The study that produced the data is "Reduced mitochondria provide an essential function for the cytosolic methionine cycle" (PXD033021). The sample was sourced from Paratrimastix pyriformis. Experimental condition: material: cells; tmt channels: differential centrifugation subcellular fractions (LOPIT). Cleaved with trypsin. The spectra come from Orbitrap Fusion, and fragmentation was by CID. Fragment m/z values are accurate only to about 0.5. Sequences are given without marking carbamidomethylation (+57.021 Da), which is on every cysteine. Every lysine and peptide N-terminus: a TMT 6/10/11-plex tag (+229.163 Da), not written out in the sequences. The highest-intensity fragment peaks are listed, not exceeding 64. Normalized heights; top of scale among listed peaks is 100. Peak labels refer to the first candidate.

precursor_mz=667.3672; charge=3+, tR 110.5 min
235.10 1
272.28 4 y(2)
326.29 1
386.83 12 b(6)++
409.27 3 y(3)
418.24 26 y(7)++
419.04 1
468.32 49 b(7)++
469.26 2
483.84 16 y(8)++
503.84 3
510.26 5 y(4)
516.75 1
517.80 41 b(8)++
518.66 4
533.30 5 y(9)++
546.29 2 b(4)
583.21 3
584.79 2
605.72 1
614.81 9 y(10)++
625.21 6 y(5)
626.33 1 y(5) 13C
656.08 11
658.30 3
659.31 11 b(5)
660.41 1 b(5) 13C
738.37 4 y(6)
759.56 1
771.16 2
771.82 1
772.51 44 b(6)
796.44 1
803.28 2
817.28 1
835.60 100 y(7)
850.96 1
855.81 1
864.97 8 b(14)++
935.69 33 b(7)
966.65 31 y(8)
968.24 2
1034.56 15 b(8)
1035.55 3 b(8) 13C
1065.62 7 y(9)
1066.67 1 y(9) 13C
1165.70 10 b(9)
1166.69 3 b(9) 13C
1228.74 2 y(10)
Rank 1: SATGLLYVMPLDTHPR
P(correct): 99%
Mods: only the fixed ones | Formula: C87[13C]4H147N22[15N]O25S | Intensity explained: 91% | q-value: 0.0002 | Source protein: Uncharacterized protein (PAPYR_5575, A0ABQ8UHA3) | Measured neutral mass: 1999.080 Da | Order not fixed by the main ion series: S1-G4, P15-R16